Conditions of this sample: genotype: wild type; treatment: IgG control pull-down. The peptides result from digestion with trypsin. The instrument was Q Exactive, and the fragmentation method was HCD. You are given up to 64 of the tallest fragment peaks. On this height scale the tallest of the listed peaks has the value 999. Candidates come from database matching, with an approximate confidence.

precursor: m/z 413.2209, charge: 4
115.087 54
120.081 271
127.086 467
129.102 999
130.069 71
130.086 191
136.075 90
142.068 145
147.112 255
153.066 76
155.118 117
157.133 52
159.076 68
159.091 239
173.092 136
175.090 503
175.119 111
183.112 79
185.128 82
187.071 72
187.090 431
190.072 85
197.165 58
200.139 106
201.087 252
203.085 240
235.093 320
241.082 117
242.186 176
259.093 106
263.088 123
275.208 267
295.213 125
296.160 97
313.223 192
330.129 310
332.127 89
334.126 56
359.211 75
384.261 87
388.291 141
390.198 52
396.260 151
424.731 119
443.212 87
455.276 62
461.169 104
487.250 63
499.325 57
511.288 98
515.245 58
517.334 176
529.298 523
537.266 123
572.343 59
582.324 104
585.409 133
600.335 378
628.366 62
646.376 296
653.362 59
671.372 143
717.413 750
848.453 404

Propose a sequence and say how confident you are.
KAITDAAMMAEELKK
Reliability: confident, 99%
Alternatives: nothing close

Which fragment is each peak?
147.11 is y(1) | 275.21 is y(2) | 388.29 is y(3) | 517.33 is y(4) | 646.38 is y(5) | 717.41 is y(6) | 359.21 is y(6)(2+) | 848.45 is y(7) | 424.73 is y(7)(2+) | 200.14 is b(2) | 313.22 is b(3) | 529.30 is b(5) | 600.34 is b(6) | 671.37 is b(7) | 129.10 is y(1)-H2O | 130.09 is y(1)-NH3 | 499.33 is y(4)-H2O | 628.37 is y(5)-H2O | 183.11 is b(2)-NH3 | 295.21 is b(3)-H2O | 396.26 is b(4)-H2O | 511.29 is b(5)-H2O | 582.32 is b(6)-H2O | 653.36 is b(7)-H2O | 572.34 is a(6) | 157.13 is internal AI-CO | 159.08 is internal DA-CO | 173.09 is internal AE-CO | 175.09 is internal AM-CO | 185.13 is internal AI | 187.07 is internal DA | 201.09 is internal AE | 203.09 is internal AM | 235.09 is internal MM-CO | 241.08 is internal EE-H2O | 242.19 is internal LK | 259.09 is internal EE | 263.09 is internal MM | 330.13 is internal AEE | 332.13 is internal MAE | 334.13 is internal AMM | 443.21 is internal AEEL | 461.17 is internal MAEE

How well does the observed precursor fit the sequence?
+1.0 ppm, based on a calculated m/z of 413.2205.

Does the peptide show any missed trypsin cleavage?
Cleavage did not occur after K1 and K14; the total is 2.

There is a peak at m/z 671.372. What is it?
Peak at m/z 671.372, assigned b(7): the first 7 residues (KAITDAA), charge 1+.

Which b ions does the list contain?
b2, b3, b5, b6 and b7.